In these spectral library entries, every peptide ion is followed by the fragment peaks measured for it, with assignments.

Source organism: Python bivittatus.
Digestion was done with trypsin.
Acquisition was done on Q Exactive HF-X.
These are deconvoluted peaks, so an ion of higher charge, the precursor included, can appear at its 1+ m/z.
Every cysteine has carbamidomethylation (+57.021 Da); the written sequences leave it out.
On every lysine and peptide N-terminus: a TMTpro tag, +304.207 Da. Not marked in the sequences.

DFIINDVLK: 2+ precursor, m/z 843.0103
110.0717/0.196
120.0810/0.110 immonium F
136.0757/0.092
175.1189/0.073
230.1702/0.234
232.1768/0.057
233.1801/0.080
305.2144/0.228 intact tag
323.2249/0.221
388.2877/0.103
418.2980/0.051
420.2413/0.304 b1
451.3200/0.514 y1
508.3406/0.041
539.3146/0.061 a2
564.4041/0.215 y2
567.3098/0.256 b2
652.3991/0.111 a3
663.4724/0.210 y3
680.3940/0.353 b3
778.4996/0.082 y4
793.4773/0.224 b4
892.5431/0.215 y5
907.5222/0.086 b5
1005.6263/0.189 y6
1022.5478/0.404 b6
1118.7100/0.055 y7
1121.6151/0.231 b7
1197.6562/0.063
1234.6993/0.160 b8
1265.7791/0.087 y8
1380.8018/0.034
1506.8523/0.055
1508.8602/0.055
1512.8679/0.040
1524.8763/0.426
1528.8896/0.597
1621.0155/0.090
1667.9904/0.072
1685.0110/1.000 precursor
Probability correct: 99%